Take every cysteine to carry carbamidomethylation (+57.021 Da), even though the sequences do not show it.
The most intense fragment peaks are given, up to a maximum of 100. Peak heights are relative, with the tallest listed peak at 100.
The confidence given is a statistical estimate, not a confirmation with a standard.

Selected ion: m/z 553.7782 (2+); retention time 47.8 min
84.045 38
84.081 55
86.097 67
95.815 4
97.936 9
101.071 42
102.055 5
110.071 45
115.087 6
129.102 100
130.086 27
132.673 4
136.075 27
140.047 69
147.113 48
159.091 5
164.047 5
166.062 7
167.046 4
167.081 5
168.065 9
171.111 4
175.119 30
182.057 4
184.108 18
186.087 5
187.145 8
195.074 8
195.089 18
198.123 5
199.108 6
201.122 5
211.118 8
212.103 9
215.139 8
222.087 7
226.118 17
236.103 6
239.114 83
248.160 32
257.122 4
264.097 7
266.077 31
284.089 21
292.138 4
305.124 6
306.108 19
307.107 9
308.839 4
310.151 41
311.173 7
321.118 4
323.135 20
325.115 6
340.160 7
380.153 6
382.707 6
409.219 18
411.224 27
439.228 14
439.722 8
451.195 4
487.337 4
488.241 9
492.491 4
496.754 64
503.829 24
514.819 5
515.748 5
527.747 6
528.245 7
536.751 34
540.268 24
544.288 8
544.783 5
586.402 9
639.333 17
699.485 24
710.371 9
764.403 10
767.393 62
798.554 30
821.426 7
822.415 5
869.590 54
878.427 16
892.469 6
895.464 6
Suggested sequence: NPQGAVEYTK - 99%
PTMs: none | Calculated monoisotopic mass: 1105.5404 Da | Precursor error: +1.3 ppm | Share of listed intensity explained: 44% | Cleavages seen: 9 of 9 | Protein: DNA polymerase (NEMVEDRAFT_v1g233970, A7RH52) | Location: 843-852 | Organism: Nematostella vectensis | Residues the ladder does not order: none
Assigned peaks: {"84.045": "Imm-E-H2O", "84.081": "Imm-K-NH3", "101.071": "Imm-Q", "102.055": "Imm-E", "129.102": "y1-H2O", "130.086": "y1-NH3", "136.075": "Imm-Y", "147.113": "y1", "184.108": "a2", "195.074": "b2-NH3", "212.103": "b2", "248.160": "y2", "257.122": "QGA internal", "323.135": "b3-NH3", "340.160": "b3", "380.153": "b4-NH3", "411.224": "y3", "439.228": "y8-H2O++", "451.195": "b5-NH3", "488.241": "y9-NH3++", "496.754": "y9++", "540.268": "y4", "639.333": "y5", "710.371": "y6", "767.393": "y7", "878.427": "y8-NH3"}

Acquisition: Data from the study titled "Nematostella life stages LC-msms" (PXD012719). Sampled organism(s): Nematostella vectensis. The peptides come from proteins digested with trypsin. Run on Q Exactive, fragmented with HCD.